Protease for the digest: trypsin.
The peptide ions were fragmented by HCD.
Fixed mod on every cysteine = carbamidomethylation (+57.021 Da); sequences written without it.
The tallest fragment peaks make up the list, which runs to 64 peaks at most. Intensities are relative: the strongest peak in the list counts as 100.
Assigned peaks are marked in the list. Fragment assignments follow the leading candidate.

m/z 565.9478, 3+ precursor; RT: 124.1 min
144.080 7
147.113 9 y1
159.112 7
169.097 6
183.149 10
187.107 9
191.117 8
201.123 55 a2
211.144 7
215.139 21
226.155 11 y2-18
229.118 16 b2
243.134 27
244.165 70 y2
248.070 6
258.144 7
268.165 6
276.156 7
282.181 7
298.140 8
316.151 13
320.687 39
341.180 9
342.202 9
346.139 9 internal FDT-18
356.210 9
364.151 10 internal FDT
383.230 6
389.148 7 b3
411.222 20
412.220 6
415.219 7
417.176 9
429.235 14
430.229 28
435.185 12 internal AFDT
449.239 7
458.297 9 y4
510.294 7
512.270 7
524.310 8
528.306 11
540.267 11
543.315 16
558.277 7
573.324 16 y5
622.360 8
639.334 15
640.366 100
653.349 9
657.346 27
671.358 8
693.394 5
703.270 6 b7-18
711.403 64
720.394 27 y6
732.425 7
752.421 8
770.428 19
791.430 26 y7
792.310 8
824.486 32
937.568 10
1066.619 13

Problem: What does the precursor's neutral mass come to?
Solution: Mass (neutral) 1694.822 Da, computed as (m/z − 1.00728) × 3.

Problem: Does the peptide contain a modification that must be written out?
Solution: Negative.

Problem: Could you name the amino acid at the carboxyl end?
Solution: K, lysine.

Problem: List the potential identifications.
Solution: DICSSTGALAFDTIPK, 0.99

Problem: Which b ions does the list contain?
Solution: b2 and b3.

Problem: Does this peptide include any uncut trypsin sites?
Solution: None present.

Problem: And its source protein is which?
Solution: Dihydrolipoyl dehydrogenase (AZI87_10350, A0A162H3A7, Bdellovibrio bacteriovorus), residues 160 to 175 (not unique: other genes encoding it, 2).